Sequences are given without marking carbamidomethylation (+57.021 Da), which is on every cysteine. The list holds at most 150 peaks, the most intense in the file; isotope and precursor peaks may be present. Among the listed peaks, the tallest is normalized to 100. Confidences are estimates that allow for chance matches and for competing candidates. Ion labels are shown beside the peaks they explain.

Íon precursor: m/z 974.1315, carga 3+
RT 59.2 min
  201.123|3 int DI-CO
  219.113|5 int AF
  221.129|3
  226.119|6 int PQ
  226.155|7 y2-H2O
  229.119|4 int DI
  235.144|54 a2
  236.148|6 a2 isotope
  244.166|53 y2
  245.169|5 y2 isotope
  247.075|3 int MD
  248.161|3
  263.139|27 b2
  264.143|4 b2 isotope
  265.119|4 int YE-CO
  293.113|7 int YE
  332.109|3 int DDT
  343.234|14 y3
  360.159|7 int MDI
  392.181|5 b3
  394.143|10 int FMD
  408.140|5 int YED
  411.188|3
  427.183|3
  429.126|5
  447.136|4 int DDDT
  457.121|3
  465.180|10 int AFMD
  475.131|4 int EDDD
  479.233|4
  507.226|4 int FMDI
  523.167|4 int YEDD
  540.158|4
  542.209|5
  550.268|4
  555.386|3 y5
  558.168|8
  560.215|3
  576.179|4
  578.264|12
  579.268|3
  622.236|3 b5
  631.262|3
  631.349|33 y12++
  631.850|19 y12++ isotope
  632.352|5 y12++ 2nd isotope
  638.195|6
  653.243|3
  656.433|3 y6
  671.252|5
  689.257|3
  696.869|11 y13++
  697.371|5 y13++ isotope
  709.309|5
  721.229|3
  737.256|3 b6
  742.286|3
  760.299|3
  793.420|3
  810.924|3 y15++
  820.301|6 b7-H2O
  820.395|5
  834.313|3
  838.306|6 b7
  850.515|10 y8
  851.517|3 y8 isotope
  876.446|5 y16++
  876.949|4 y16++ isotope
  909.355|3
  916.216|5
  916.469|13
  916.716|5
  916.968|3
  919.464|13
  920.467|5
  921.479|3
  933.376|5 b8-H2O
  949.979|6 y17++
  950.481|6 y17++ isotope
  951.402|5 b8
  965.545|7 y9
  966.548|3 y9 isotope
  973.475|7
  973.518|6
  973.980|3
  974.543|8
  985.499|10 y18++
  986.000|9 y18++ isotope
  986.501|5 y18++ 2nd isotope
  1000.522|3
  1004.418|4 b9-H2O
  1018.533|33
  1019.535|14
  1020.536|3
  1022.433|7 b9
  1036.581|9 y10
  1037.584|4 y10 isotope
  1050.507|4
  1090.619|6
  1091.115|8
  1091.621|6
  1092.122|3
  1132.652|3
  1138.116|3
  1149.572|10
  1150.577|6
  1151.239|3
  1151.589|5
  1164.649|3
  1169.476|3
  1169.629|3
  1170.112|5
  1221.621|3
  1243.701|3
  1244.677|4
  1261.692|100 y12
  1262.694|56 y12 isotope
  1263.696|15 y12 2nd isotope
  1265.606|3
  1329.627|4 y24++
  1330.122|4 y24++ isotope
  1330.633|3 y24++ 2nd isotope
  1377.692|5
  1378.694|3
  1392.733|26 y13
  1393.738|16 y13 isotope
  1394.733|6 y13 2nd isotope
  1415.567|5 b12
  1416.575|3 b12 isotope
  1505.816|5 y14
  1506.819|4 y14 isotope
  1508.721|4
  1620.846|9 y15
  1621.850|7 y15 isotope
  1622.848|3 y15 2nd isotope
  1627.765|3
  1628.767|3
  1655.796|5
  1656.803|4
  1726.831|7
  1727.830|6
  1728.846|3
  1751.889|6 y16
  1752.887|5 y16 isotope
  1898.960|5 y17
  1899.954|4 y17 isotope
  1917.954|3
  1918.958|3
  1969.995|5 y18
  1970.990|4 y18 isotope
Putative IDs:
  VYEDDDTIAFMDIMPQADGHTLVVPK (secure, 99%)
Mods: none
Mass error: +1.9 ppm
Explained intensity: 67%
Residues whose order the peaks leave open: V1-Y2, P15-Q16, G19-H20, L22-V23, P25-K26

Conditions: Species sampled: Cupriavidus necator H16. Sample conditions: strain: H16 (DSM 428); genome: GCA_000009285.2; material: whole cells; setting: chemostat steady state; medium: minimal medium, ammonium limitation (fructose carbon source); dilution rate: 0.25 per hour. The proteins underwent trypsin digestion. The peptide ions were fragmented by HCD; the mass spectrometer was Q Exactive HF.